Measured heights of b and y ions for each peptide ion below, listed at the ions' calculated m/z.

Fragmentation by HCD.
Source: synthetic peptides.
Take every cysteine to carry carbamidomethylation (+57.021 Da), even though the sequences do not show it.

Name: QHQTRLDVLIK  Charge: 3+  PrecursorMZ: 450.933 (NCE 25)
• 147.113, 71.53 <y1>
• 248.119, 10.35 <b4^2>
• 260.197, 16.44 <y2>
• 266.125, 6.16 <b2>
• 373.281, 4.51 <y3>
• 394.183, 1.03 <b3>
• 428.784, 7.23 <y7^2>
• 440.225, 6.43 <b7^2>
• 472.349, 12.68 <y4>
• 479.308, 34.89 <y8^2>
• 489.759, 20.59 <b8^2>
• 543.338, 100.00 <y9^2>
• 546.301, 20.90 <b9^2>
• 587.376, 4.06 <y5>
• 602.844, 11.35 <b10^2>
• 611.867, 29.27 <y10^2>
• 700.460, 2.95 <y6>
• 978.512, 2.11 <b8>
• 1091.596, 5.72 <b9>

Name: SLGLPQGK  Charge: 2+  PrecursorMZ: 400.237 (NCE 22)
• 147.113, 4.32 <y1>
• 201.123, 29.81 <b2>
• 204.134, 2.56 <y2>
• 258.145, 12.41 <b3>
• 356.721, 4.19 <y7^2>
• 371.229, 3.03 <b4>
• 429.246, 35.91 <y4>
• 542.330, 3.60 <y5>
• 599.351, 100.00 <y6>

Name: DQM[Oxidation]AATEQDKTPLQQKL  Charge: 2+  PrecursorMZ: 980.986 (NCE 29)
• 244.093, 44.87 <b2>
• 260.197, 42.97 <y2>
• 388.255, 25.05 <y3>
• 391.128, 51.71 <b3>
• 462.165, 43.04 <b4>
• 516.314, 17.80 <y4>
• 533.202, 25.98 <b5>
• 629.398, 5.59 <y5>
• 634.250, 12.12 <b6>
• 666.790, 1.50 <b12^2>
• 714.888, 6.84 <y12^2>
• 726.451, 100.00 <y6>
• 750.407, 9.81 <y13^2>
• 763.293, 9.55 <b7>
• 785.925, 11.84 <y14^2>
• 787.362, 3.36 <b14^2>
• 827.499, 28.30 <y7>
• 851.391, 6.71 <b15^2>
• 859.443, 19.36 <y15^2>
• 891.351, 3.10 <b8>
• 915.439, 7.68 <b16^2>
• 923.472, 17.96 <y16^2>
• 955.594, 23.22 <y8>
• 1006.378, 5.15 <b9>
• 1070.620, 14.72 <y9>
• 1134.473, 3.26 <b10>
• 1198.679, 13.37 <y10>
• 1235.521, 26.42 <b11>
• 1327.722, 10.71 <y11>
• 1428.769, 15.78 <y12>
• 1445.658, 4.60 <b13>
• 1499.806, 4.92 <y13>
• 1570.844, 2.01 <y14>

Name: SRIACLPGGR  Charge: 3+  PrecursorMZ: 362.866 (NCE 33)
• 175.119, 16.46 <y1>
• 193.611, 18.98 <y4^2>
• 214.634, 2.90 <b4^2>
• 232.140, 2.59 <y2>
• 244.140, 6.91 <b2>
• 250.153, 0.37 <y5^2>
• 289.162, 28.96 <y3>
• 294.650, 1.31 <b5^2>
• 357.224, 6.77 <b3>
• 386.215, 100.00 <y4>
• 428.262, 28.15 <b4>
• 499.299, 2.62 <y5>
• 588.292, 36.69 <b5>
• 701.376, 2.14 <b6>

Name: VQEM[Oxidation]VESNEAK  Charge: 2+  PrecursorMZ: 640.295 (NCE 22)
• 147.113, 6.62 <y1>
• 218.150, 13.57 <y2>
• 228.134, 100.00 <b2>
• 347.193, 4.26 <y3>
• 357.177, 18.84 <b3>
• 461.235, 5.32 <y4>
• 504.212, 12.82 <b4>
• 526.732, 19.86 <y9^2>
• 548.267, 19.74 <y5>
• 590.761, 43.73 <y10^2>
• 603.281, 16.89 <b5>
• 677.310, 32.08 <y6>
• 732.323, 8.65 <b6>
• 776.378, 18.20 <y7>
• 819.355, 1.61 <b7>
• 923.414, 18.48 <y8>
• 933.398, 1.74 <b8>
• 1052.456, 88.67 <y9>
• 1062.441, 5.19 <b9>
• 1133.478, 3.86 <b10>
• 1180.515, 0.74 <y10>

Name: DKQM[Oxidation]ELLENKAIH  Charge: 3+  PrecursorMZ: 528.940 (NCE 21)
• 156.077, 93.45 <y1>
• 244.129, 18.87 <b2>
• 291.672, 45.88 <y5^2>
• 340.198, 19.43 <y3>
• 356.193, 17.22 <y6^2>
• 372.188, 13.54 <b3>
• 381.179, 24.91 <b6^2>
• 412.735, 23.04 <y7^2>
• 437.721, 16.14 <b7^2>
• 469.277, 23.88 <y8^2>
• 582.336, 28.04 <y5>
• 607.316, 27.52 <y10^2>
• 648.266, 27.19 <b5>
• 658.829, 23.96 <b11^2>
• 671.345, 85.22 <y11^2>
• 711.378, 40.32 <y6>
• 715.371, 100.00 <b12^2>
• 761.350, 19.74 <b6>
• 824.462, 24.93 <y7>
• 874.434, 12.46 <b7>
• 1003.477, 14.43 <b8>

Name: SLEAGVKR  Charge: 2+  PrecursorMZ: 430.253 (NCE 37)
• 175.119, 86.77 <y1>
• 201.123, 43.36 <b2>
• 230.156, 5.69 <y4^2>
• 265.674, 8.80 <y5^2>
• 303.214, 12.88 <y2>
• 330.195, 2.23 <y6^2>
• 386.737, 1.99 <y7^2>
• 459.304, 37.45 <y4>
• 530.341, 72.61 <y5>
• 659.383, 100.00 <y6>
• 772.468, 1.71 <y7>

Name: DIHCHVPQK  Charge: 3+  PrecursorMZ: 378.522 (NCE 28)
• 147.113, 27.05 <y1>
• 186.616, 8.94 <y3^2>
• 229.118, 10.13 <b2>
• 332.137, 42.33 <b5^2>
• 366.177, 15.00 <b3>
• 372.224, 100.00 <y3>
• 384.695, 13.76 <y6^2>
• 453.224, 57.71 <y7^2>
• 471.293, 16.65 <y4>
• 526.208, 17.66 <b4>
• 663.267, 43.75 <b5>
• 762.335, 9.45 <b6>

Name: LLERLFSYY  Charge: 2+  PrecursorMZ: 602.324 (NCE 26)
• 182.081, 97.85 <y1>
• 227.175, 10.78 <b2>
• 345.145, 33.40 <y2>
• 430.255, 6.30 <b7^2>
• 432.177, 10.07 <y3>
• 511.787, 10.08 <b8^2>
• 512.319, 6.06 <b4>
• 579.245, 3.34 <y4>
• 625.403, 9.94 <b5>
• 772.472, 40.58 <b6>
• 848.430, 6.78 <y6>
• 859.504, 64.06 <b7>
• 977.473, 42.29 <y7>
• 1022.567, 100.00 <b8>
• 1090.557, 15.55 <y8>

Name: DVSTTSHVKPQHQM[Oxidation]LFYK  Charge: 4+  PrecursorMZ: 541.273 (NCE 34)
• 147.113, 54.93 <y1>
• 215.103, 38.23 <b2>
• 302.135, 2.88 <b3>
• 310.176, 30.96 <y2>
• 457.245, 10.11 <y3>
• 491.744, 6.92 <y7^2>
• 524.610, 11.83 <y12^3>
• 553.621, 12.47 <y13^3>
• 570.329, 3.74 <y4>
• 587.303, 21.28 <y14^3>
• 604.300, 29.83 <y9^2>
• 618.305, 5.63 <b16^3>
• 620.986, 16.74 <y15^3>
• 649.996, 100.00 <y16^3>
• 668.348, 14.67 <y10^2>
• 717.364, 6.27 <y5>
• 717.882, 11.94 <y11^2>
• 723.360, 3.35 <b13^2>
• 786.411, 14.28 <y12^2>
• 829.927, 15.32 <y13^2>
• 845.423, 6.96 <y6>
• 880.451, 12.05 <y14^2>
• 982.482, 4.34 <y7>
• 1207.593, 8.15 <y9>

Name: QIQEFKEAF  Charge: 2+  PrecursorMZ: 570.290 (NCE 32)
• 166.086, 100.00 <y1>
• 237.123, 26.20 <y2>
• 242.150, 30.10 <b2>
• 487.751, 9.34 <b8^2>
• 494.261, 45.39 <y4>
• 641.329, 40.19 <y5>
• 770.372, 26.34 <y6>
• 898.430, 24.04 <y7>

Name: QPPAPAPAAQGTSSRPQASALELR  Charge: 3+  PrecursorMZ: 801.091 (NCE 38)
• 175.119, 27.78 <y1>
• 226.119, 17.21 <b2>
• 288.203, 26.73 <y2>
• 323.171, 3.40 <b3>
• 614.344, 5.92 <y11^2>
• 657.860, 2.90 <y12^2>
• 736.894, 8.09 <y14^2>
• 759.436, 2.13 <y7>
• 800.924, 11.42 <y15^2>
• 801.425, 100.00 <b9>
• 836.442, 12.78 <y16^2>
• 871.961, 9.83 <y17^2>
• 920.487, 39.28 <y18^2>
• 956.006, 4.70 <y19^2>
• 984.547, 14.92 <y9>
• 1004.532, 30.44 <y20^2>
• 1040.051, 3.00 <y21^2>
• 1088.577, 31.96 <y22^2>

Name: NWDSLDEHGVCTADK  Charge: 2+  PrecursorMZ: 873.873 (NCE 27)
• 147.113, 34.50 <y1>
• 262.140, 33.84 <y2>
• 301.130, 84.77 <b2>
• 333.177, 29.88 <y3>
• 416.156, 40.65 <b3>
• 434.225, 22.94 <y4>
• 503.188, 13.65 <b4>
• 594.255, 57.32 <y5>
• 666.298, 88.33 <y12^2>
• 693.324, 7.88 <y6>
• 723.812, 94.63 <y13^2>
• 731.299, 22.99 <b6>
• 750.345, 100.00 <y7>
• 816.852, 73.63 <y14^2>
• 860.342, 17.41 <b7>
• 887.404, 66.85 <y8>
• 997.401, 45.90 <b8>
• 1016.447, 67.92 <y9>
• 1131.474, 94.58 <y10>
• 1153.491, 37.01 <b10>
• 1244.558, 38.87 <y11>
• 1331.590, 83.94 <y12>
• 1446.617, 83.89 <y13>
• 1485.606, 11.33 <b13>
• 1600.633, 13.00 <b14>